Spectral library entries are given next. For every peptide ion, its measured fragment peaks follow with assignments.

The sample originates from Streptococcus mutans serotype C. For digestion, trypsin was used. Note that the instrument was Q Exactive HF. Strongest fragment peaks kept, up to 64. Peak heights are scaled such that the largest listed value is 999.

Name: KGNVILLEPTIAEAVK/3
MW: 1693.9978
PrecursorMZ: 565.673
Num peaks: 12
129.102 274 y1-H2O
147.112 226 y1
197.128 217
412.507 212
512.323 218 b5
517.296 259 y5
625.402 999 b6
630.383 259 y6
731.431 235 y7
738.487 336 b7
828.478 740 y8
867.522 264 b8
Certainty: confident

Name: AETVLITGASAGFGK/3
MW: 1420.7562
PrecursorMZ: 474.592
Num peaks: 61
101.071 165 GA-CO internal
102.055 281 imm(E)
110.071 227
119.050 56
120.081 707 imm(F)
129.066 43 GA internal
129.102 491 y1-H2O
130.086 86 y1-NH3
131.082 172 TG-CO internal
136.076 999
143.118 78
147.113 262 y1
155.081 67
159.077 233 TG internal
171.114 54
173.092 468 a2
173.128 379 TV-CO internal
175.119 276
183.114 46 TV-H2O internal
185.129 68
185.165 67
186.123 44 y2-H2O
187.145 68 IT-CO internal
197.129 48 IT-H2O internal
199.181 80
201.088 229 b2
201.123 287 TV internal
204.134 284 y2
212.103 50
213.086 62
215.139 142 IT internal
216.098 59 GAS internal
249.160 210
284.124 254 b3-H2O
302.136 189 b3
303.673 417
312.154 67
314.209 64 TVL internal
351.204 235 y3
355.198 49
377.144 50
383.193 243 b4-H2O
397.204 50
401.204 148 b4
408.225 385 y4
459.301 69
479.260 284 y5
486.293 47 a5
496.276 239 b5-H2O
514.287 80 b5
538.265 57
566.291 598 y6
574.331 88
575.259 48
625.787 92
637.332 207 y7
671.324 174
672.343 50
694.350 569 y8
777.383 48 y9-H2O
795.399 278 y9
Certainty: confident

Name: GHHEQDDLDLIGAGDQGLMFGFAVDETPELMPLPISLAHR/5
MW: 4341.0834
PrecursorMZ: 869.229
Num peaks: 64
299.171 23 QGL internal
301.114 24 GDQ internal
303.649 23
303.692 57
340.187 234 PEL internal
346.125 50 DET internal
383.214 47 y3
397.237 80 y7++
443.230 40
466.698 41 b8++
471.222 103
491.948 22 y13+++
496.294 22 y4
502.306 44 y9++
524.209 249 b9++
541.824 21
580.750 214 b10++
583.334 109 y5
589.254 39 b5
637.292 91 b11++
665.806 68 b12++
681.363 39 PELMPL internal
701.324 45 b13++
737.415 133 y13++
793.467 327 y7
816.345 21
819.301 42 b7
833.433 23
852.465 38 y15++
879.891 53 b17++
909.968 42 y16++
932.380 57 b8
936.427 43 b18++
937.417 22
995.519 47
1001.934 42 b19++
1002.443 70 b19++ M+1
1003.606 999 y9
1047.410 221 b9
1081.656 77
1082.655 87
1085.577 86
1086.098 85
1095.492 41 b21-NH3++
1097.567 23
1103.989 37 b21++
1108.694 22
1133.656 23
1134.652 212 y10
1136.637 22
1138.555 22
1155.658 105
1160.500 228 b10
1166.109 38
1171.098 21
1183.668 22
1213.543 44
1247.750 72 y11
1248.714 53
1273.578 141 b11
1277.679 54
1401.627 41 b13
1473.830 179 y13
1575.866 22
Certainty: probable

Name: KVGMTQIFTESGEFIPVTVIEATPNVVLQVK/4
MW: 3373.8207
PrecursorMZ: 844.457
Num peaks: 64
242.149 51
243.134 51
272.171 999
274.103 45 ESG internal
280.165 193 PVT-H2O internal
289.161 86
296.196 71 TVI-H2O internal
298.175 129 PVT internal
311.172 69 PNV internal
314.207 52 TVI internal
379.234 99
393.214 69
397.246 130 PVTV internal
410.240 45 PNVV internal
411.222 125
429.233 56
448.779 74 y8++
487.326 117 y4
506.291 49
510.329 70 PVTVI internal
524.310 95
586.391 84 y5
639.375 71 PVTVIE internal
645.336 66 b6
651.377 47
710.400 52
758.421 124 b7
759.415 84
771.436 178
774.391 86
791.908 57
799.504 60 y7
896.555 442 y8
905.498 114 b8
906.481 56
913.522 62
914.019 107
937.979 78
938.475 284
945.503 57
946.012 101
995.023 83
997.604 153 y9
1006.533 56 b9
1045.552 63
1046.558 65
1051.578 50
1068.641 163 y10
1069.658 80
1095.073 71
1135.582 99 b10
1151.607 50
1179.656 48 y11-H2O
1197.685 155 y11
1257.605 46
1274.660 59
1310.774 98 y12
1408.671 98 b13
1555.750 61 b14
1603.772 223
1604.778 395
1668.834 114 b15
1717.870 96
1917.967 91
Certainty: probable